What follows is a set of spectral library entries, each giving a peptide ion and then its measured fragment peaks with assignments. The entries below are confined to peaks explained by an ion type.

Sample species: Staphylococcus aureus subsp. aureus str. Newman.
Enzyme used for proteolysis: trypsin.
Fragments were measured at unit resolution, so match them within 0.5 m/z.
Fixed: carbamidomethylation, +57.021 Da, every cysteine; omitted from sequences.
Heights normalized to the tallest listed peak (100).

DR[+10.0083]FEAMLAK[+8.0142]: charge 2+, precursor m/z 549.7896
m/z 226.23 | I 7 | id y2
m/z 339.27 | I 3 | id y3
m/z 429.30 | I 4 | id b3
m/z 492.41 | I 100 | id y8 2+
m/z 541.05 | I 69 | id parent-H2O 2+
m/z 558.42 | I 5 | id b4
m/z 629.46 | I 5 | id b5
m/z 760.41 | I 20 | id b6
m/z 761.51 | I 7 | id b6 iso1
m/z 817.58 | I 5 | id y7
m/z 873.53 | I 28 | id b7
m/z 874.56 | I 11 | id b7 iso1
m/z 944.56 | I 30 | id b8
m/z 945.58 | I 15 | id b8 iso1
Confidence: 99%

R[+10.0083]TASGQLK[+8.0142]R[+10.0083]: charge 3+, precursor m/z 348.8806
m/z 167.22 | I 5 | id y1-H2O
m/z 185.30 | I 30 | id y1
m/z 204.68 | I 6 | id b4-H2O 2+
m/z 217.74 | I 17 | id y3 2+
m/z 233.46 | I 9 | id b5-H2O 2+
m/z 242.31 | I 2 | id b5 2+
m/z 310.36 | I 22 | id y5 2+
m/z 321.37 | I 60 | id y2
m/z 339.20 | I 36 | id b3
m/z 408.33 | I 20 | id b4-H2O
m/z 426.34 | I 32 | id b4
m/z 431.08 | I 11 | id b8 2+ or y8-H2O 2+
m/z 434.45 | I 100 | id y3
m/z 439.87 | I 38 | id y8 2+
m/z 483.37 | I 49 | id b5
m/z 545.43 | I 8 | id y4-NH3
m/z 562.46 | I 8 | id y4
m/z 593.39 | I 4 | id b6-H2O
m/z 602.48 | I 8 | id y5-NH3
m/z 611.43 | I 36 | id b6
m/z 612.40 | I 9 | id b6 iso1
m/z 619.51 | I 7 | id y5
m/z 706.54 | I 4 | id y6
m/z 707.53 | I 2 | id y6 iso1
m/z 724.52 | I 6 | id b7
m/z 725.51 | I 3 | id b7 iso1
m/z 777.60 | I 3 | id y7
m/z 878.62 | I 2 | id y8
Confidence: 99%